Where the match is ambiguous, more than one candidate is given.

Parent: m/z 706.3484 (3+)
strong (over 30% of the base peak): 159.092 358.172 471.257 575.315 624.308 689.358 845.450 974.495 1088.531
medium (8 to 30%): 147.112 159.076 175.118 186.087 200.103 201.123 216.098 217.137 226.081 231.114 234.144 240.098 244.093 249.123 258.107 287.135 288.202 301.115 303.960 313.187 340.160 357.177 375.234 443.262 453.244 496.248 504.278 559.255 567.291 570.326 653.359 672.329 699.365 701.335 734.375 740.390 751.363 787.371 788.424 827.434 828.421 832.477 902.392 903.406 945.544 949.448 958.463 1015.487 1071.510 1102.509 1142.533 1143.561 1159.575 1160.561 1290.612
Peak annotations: y(1) +R = 175.118 | y(2) +I = 288.202 | y(3) +S = 375.234 | y(4) +E = 504.278 | y(5) +A = 575.315 | y(6) +N = 689.358 | y(7) +V = 788.424 | y(8) +G = 845.450 | y(9) +E = 974.495 | y(10) +N = 1088.531 | y(11) +A = 1159.575 | y(12) +M = 1290.612 | y(19)(2+) = 1015.487 | b(2) +SA = 159.076 | b(3) +Q = 287.135 | b(4) +A = 358.172 | b(5) +L = 471.257 | b(6) +V = 570.326 | b(7) +E = 699.365 | b(8) +Q = 827.434 | b(9) +M = 958.463 | b(11) +AN = 1143.561 | y(6)-NH3 = 672.329 | y(8)-NH3 = 828.421 | y(10)-NH3 = 1071.510 | y(11)-NH3 = 1142.533 | y(13)-NH3(2+) = 701.335 | b(4)-H2O = 340.160 | b(5)-H2O = 453.244 | a(5) = 443.262 | internal-AN = 186.087 | internal-AQ = 200.103 | internal-SI = 201.123 | internal-NE-CO = 216.098 | internal-NE-H2O = 226.081 | internal-EQ-H2O = 240.098 | internal-NE = 244.093 | internal-EQ = 258.107 | internal-NEG = 301.115 | internal-QAL = 313.187 | internal-VEQ = 357.177
Match: SAQALVEQMANEGVNAESIR
How sure: very high, 99%
Molecular formula: C86H145N27O33S
Precursor mass error: +0.7 ppm
Explained intensity: 69%
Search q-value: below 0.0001
From protein: Dystrophin (Dmd, P11531)
Protein positions: 785-804
Likely also present: MINEFGYC(cam)SLDYGAAYSR [z=3] - y(4) = 496.248 | y(5) = 567.291 | y(6) = 624.308 | y(7) = 787.371 | y(10) = 1102.509

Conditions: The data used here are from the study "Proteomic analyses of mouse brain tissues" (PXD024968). Species of origin: Mus musculus. Digested with trypsin. Mass spectrometer Q Exactive HF, fragmentation HCD.